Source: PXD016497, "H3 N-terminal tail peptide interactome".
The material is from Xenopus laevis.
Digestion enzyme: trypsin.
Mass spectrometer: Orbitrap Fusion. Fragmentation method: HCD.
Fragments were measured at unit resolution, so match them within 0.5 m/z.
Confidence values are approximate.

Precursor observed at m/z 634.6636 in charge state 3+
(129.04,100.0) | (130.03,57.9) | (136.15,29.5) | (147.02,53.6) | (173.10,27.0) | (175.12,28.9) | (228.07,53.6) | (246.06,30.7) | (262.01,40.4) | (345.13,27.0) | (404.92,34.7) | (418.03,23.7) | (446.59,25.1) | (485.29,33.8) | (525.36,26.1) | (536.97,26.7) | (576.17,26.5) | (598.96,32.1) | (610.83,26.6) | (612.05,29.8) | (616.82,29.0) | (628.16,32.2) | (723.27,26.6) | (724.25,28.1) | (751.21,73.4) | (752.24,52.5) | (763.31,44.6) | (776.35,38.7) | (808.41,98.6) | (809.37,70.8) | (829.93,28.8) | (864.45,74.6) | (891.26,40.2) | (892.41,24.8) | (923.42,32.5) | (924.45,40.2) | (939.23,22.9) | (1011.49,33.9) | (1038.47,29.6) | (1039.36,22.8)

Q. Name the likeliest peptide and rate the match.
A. SRGFGFVLFKESEGVDK
How sure: high

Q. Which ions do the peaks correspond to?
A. 147.02 (y1) | 262.01 (y2) | 763.31 (y7) | 891.26 (y8) | 1038.47 (y9) | 576.17 (y10++) | 829.93 (y15++) | 751.21 (b7) | 864.45 (b8) | 1011.49 (b9) | 129.04 (y1-H2O) | 616.82 (y11-H2O++) | 723.27 (a7) | 446.59 (y8++ or b12-H2O+++) | 892.41 (y8 M+1) | 1039.36 (y9 M+1)

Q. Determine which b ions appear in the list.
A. b7, b8 and b9.

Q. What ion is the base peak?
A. The signal at m/z 129.04 is annotated y1-H2O: the last residue (K), charge 1+ after loss of water.

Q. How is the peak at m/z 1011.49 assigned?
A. What appears at m/z 1011.49 is b9, namely the first 9 residues (SRGFGFVLF), charge 1+.